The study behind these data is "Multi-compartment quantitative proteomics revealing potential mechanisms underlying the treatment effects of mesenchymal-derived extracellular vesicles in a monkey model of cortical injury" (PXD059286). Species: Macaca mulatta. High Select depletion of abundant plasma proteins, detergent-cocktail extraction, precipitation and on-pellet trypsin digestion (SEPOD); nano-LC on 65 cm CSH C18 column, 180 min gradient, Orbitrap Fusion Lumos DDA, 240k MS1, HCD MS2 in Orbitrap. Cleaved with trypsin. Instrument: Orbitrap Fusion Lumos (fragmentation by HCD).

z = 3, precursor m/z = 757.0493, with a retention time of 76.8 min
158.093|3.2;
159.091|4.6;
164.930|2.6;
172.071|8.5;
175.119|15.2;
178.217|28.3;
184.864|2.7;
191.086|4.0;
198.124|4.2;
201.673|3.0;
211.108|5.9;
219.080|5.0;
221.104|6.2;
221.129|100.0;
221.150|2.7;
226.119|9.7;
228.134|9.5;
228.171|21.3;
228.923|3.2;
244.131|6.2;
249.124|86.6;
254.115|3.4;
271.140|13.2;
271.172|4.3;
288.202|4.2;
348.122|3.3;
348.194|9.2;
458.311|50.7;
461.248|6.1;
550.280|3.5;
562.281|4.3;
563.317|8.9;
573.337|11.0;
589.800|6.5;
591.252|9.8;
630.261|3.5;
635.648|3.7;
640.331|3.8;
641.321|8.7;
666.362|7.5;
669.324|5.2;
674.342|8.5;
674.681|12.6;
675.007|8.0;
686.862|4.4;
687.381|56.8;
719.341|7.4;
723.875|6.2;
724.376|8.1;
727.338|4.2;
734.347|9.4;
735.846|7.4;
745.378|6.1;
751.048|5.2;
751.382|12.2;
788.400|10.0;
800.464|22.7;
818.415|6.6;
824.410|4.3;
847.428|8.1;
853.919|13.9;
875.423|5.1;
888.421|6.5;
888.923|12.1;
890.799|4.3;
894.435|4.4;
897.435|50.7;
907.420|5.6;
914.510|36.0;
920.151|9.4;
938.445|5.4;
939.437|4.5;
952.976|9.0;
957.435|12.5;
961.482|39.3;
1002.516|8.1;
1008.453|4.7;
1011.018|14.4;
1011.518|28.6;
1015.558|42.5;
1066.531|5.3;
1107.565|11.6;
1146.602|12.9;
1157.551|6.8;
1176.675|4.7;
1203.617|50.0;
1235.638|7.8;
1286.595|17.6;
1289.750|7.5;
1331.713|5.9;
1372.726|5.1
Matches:
1. TFVKSMEDKGMTNINDGLLR [confident, 99%]
PTMs: none
Calculated monoisotopic mass: 2268.1242 Da
Precursor mass error: +0.8 ppm
Observed mass: 2268.126 Da
Residues whose order the peaks leave open: T1-F2, G17-L18
Fragment annotation: {"a2": 221.129, "b2": 249.124, "y6": 687.381, "y4": 458.311, "y16(2+)": 897.435, "y11": 1203.617, "y9": 1015.558, "y17(2+)": 961.482, "y8": 914.510, "y18(2+)+i": 1011.518, "y7": 800.464, "int VK": 228.171, "y1": 175.119, "y18(2+)": 1011.018, "y15(2+)": 853.919, "y10": 1146.602, "y18(3+)+i": 674.681, "prec-17(3+)": 751.382, "y16-17(2+)": 888.923, "y5": 573.337, "y14(2+)": 788.400, "int NI": 228.134, "b3": 348.194, "y17-17(2+)": 952.976, "b5": 563.317, "y17(3+)": 641.321, "y18(3+)": 674.342, "y18-17(2+)": 1002.516, "y13(2+)+i": 724.376, "y12(2+)": 666.362, "y16-18(2+)": 888.421, "y13(2+)": 723.875, "int DK": 244.131, "y12": 1331.713, "b8": 938.445, "b9": 1066.531, "b12-18(2+)": 669.324, "prec-18(3+)": 751.048, "int SM": 219.080, "b10(2+)": 562.281, "y2": 288.202, "int SM-28": 191.086, "int SME": 348.122, "y1-17": 158.093}
Probably mixed in: NGVAQEPVHLDSPAIKHQFLLTGDTQGR [z=4] - b2 172.071, b3 271.140, y4 461.248, y7 734.347, y8 847.428, y11 1235.638